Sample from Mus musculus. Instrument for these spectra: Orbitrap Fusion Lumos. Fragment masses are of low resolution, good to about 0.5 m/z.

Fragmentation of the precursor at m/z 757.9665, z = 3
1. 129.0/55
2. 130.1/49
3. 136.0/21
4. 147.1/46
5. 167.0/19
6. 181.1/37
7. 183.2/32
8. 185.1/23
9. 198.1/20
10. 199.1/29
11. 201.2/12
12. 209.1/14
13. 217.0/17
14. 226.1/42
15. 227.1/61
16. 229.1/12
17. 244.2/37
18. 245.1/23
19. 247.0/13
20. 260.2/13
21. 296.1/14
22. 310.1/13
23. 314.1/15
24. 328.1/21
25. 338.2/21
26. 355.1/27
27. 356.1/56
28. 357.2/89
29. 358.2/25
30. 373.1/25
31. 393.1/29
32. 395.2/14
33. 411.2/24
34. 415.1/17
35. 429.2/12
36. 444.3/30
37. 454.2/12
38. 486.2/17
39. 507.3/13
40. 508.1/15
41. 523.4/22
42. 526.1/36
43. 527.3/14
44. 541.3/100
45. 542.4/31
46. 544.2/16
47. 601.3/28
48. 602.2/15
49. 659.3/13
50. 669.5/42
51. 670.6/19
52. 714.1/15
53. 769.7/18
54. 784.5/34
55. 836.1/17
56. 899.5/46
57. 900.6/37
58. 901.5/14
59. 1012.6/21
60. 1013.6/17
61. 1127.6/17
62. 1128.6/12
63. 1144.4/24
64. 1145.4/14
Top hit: QDEMDES(ph)DDDLDDKPSPIK
Conf.: high
Not ruled out: -
Modifications: phosphorylation on S7
Elemental formula: C88H139N22O44PS
Precursor mass error: +0.1 ppm
Species: Mus musculus
Neutral mass: 2270.878 Da
Order not fixed by the main ion series: Q1-D2, M4-D8
Interpreted peaks:
| m/z | ion |
|---|---|
| 541.3 | y5 |
| 357.2 | y3 |
| 227.1 | b2-NH3 |
| 356.1 | b3-NH3 |
| 129.0 | y1-H2O |
| 147.1 | y1 |
| 899.5 | y8 |
| 226.1 | b2-H2O |
| 669.5 | y6 |
| 244.2 | b2 |
| 784.5 | y7 |
| 542.4 | y5+i |
| 444.3 | y4 |
| 355.1 | b3-H2O |
| 373.1 | b3 |
| 358.2 | y3+i |
| 523.4 | y5-H2O |
| 1012.6 | y9 |
| 670.6 | y6+i |
| 836.1 | y15-H3PO4^2 |
| 415.1 | y11^3 |
| 486.2 | b4-H2O |
| 1013.6 | y9+i |
| 1127.6 | y10 |
| 260.2 | y2 |
| 1128.6 | y10+i |